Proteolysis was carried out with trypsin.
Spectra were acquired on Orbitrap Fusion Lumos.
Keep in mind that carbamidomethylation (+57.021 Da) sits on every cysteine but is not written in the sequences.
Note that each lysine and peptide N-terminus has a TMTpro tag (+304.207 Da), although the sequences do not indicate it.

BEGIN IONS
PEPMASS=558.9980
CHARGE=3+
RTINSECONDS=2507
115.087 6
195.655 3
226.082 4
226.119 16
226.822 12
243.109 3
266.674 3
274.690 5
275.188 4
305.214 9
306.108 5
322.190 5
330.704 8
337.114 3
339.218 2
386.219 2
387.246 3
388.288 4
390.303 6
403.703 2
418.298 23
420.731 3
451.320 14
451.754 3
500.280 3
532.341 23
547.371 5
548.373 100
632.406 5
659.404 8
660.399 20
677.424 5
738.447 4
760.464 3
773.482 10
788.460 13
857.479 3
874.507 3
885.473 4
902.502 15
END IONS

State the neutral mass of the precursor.
1673.972 Da, obtained as 3 × (m/z − 1.00728).

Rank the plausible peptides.
LNQQNPQPK
Confidence in the match: very high
Could also be: none in contention

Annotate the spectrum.
548.373 -> y2; 532.341 -> b2; 418.298 -> b1; 660.399 -> b3; 226.119 -> int PQ; 902.502 -> b5; 451.320 -> y1; 788.460 -> b4; 773.482 -> y4; 305.214 -> intact tag; 659.404 -> y3-NH3; 390.303 -> a1; 274.690 -> y2^2; 632.406 -> a3; 885.473 -> b5-NH3; 760.464 -> a4; 243.109 -> int NQ; 874.507 -> a5; 387.246 -> y4^2

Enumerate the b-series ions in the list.
b1, b2, b3, b4 and b5.